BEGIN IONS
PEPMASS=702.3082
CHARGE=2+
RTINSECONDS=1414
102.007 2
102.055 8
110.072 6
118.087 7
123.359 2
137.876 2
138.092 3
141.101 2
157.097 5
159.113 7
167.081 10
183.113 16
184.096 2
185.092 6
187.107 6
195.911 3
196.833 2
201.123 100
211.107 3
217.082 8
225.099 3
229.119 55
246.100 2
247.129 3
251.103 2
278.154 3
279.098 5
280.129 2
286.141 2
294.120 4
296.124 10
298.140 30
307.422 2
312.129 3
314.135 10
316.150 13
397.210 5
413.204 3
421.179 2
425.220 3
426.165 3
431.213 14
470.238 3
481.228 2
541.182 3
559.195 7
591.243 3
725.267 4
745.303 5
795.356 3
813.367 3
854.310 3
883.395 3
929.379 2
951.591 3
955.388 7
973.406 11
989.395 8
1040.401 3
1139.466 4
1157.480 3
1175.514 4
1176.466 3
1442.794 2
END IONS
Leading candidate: DLSVSSHSC(+57.02)PSEV
Certainty: 0.99
Formula: C56H90N16O24S
Monoisotopic mass: 1402.6035 Da
Backbone bonds with an ion: 7 of 12
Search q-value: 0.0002
Protein match: Sex hormone-binding globulin (shbg, A0A1S3N6W1)
Residues: 385-397
Protein's organism: Salmo salar
Precursor neutral mass: 1402.602 Da
Order not fixed by the main ion series: D1-L2, S5-S8, P10-S11
Peaks accounted for:
118.087 → y(1)+ +V
247.129 → y(2)+ +E
431.213 → y(4)+ +PS
591.243 → y(5)+ +C(+57.02)
989.395 → y(9)+
229.119 → b(2)+ +DL
316.150 → b(3)+ +S
813.367 → b(8)+
973.406 → b(9)+ +C(+57.02)
1157.480 → b(11)+ +PS
413.204 → y(4)-H2O+
211.107 → b(2)-H2O+
298.140 → b(3)-H2O+
397.210 → b(4)-H2O+
795.356 → b(8)-H2O+
955.388 → b(9)-H2O+
201.123 → a(2)+
157.097 → internal PS-CO
159.113 → internal SV-CO
167.081 → internal PS-H2O
185.092 → internal PS
187.107 → internal SV
217.082 → internal SE
225.099 → internal SH
294.120 → internal SSH-H2O
296.124 → internal PSE-H2O
312.129 → internal SSH
314.135 → internal PSE
102.055 → Imm-E
110.072 → Imm-H

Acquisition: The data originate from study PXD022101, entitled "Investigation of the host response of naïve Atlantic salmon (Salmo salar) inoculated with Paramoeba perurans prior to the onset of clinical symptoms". The analysed material came from Salmo salar. The sample: material: blood serum. Protein digestion was performed with trypsin. The peptide ions were fragmented by HCD; the mass spectrometer was Q Exactive.